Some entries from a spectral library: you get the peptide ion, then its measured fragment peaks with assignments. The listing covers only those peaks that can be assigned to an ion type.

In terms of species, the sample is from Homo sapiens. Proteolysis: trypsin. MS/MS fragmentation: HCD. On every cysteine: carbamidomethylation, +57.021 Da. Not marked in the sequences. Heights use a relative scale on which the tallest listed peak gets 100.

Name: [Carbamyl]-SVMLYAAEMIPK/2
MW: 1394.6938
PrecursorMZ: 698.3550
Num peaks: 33
102.056 14 E immonium
104.053 17 M immonium
129.103 26 y(1)-H2O
130.087 13 y(1)-NH3
136.076 31 Y immonium
147.113 29 y(1)
201.088 7 int. AE
211.145 5 int. IP
212.103 77 b(2)-H2O
217.138 14 int. ML-CO
226.156 10 y(2)-H2O
230.114 77 b(2)
235.108 5 int. YA
244.166 95 y(2)
245.132 7 int. ML
272.125 7 int. AAE
332.129 9 int. AEM
333.161 8 a(3)
357.251 13 y(3)
361.155 100 b(3)
403.166 10 int. AAEM
435.189 6 int. YAAE
474.239 46 b(4)
488.291 7 y(4)
617.336 6 y(5)
637.303 15 b(5)
688.372 20 y(6)
708.338 15 b(6)
759.407 25 y(7)
779.373 11 b(7)
922.471 45 y(8)
1035.557 22 y(9)
1166.601 8 y(10)
Conf.: 99%

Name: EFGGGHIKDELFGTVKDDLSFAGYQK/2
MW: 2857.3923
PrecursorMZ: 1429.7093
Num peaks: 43
110.072 92 H immonium
120.082 77 F immonium
129.103 32 y(1)-H2O
136.077 59 Y immonium
167.094 21 int. GH-CO
195.089 8 int. GH
223.157 22 int. HI-CO
244.130 9 int. KD
251.152 11 int. HI
252.111 8 int. GGH
257.162 11 y(2)-H2O
258.145 36 y(2)-NH3
259.109 21 b(2)-H2O
292.131 9 int. YQ
309.131 23 int. GGGH
438.235 8 y(3)
495.258 73 y(4)
557.250 45 a(6)
566.298 52 y(5)
567.232 100 b(6)-H2O
585.246 70 b(6)
670.330 38 a(7)
680.321 38 b(7)-H2O
698.329 64 b(7)
713.364 37 y(6)
800.399 32 y(7)
808.409 9 b(8)-H2O
913.479 40 y(8)
923.441 27 b(9)-H2O
941.452 23 b(9)
1028.507 45 y(9)
1052.477 10 b(10)-H2O
1070.488 22 b(10)
1143.547 10 y(10)
1144.541 11 y(10) M+1
1165.576 12 b(11)-H2O
1271.648 18 y(11)
1313.641 10 b(12)-NH3
1330.653 10 b(12)
1347.660 11 b(25)-H2O++
1421.219 60 parent-NH3++
1528.773 11 y(14)
2033.015 10 y(18)
Conf.: 99%

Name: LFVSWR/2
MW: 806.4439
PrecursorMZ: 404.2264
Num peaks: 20
112.087 1 R-NH3 immonium
120.080 100 F immonium
157.107 1 y(1)-H2O
158.091 7 y(1)-NH3
159.091 7 W immonium
175.118 31 y(1)
219.148 7 int. FV-CO
233.163 80 a(2)
246.122 4 int. SW-CO
247.142 1 int. FV
261.158 20 b(2)
274.117 8 int. SW
344.169 10 y(2)-NH3
361.196 6 y(2)
431.201 5 y(3)-NH3
448.227 29 y(3)
529.285 5 y(4)-H2O
530.269 4 y(4)-NH3
547.295 72 y(4)
694.362 21 y(5)
Conf.: 99%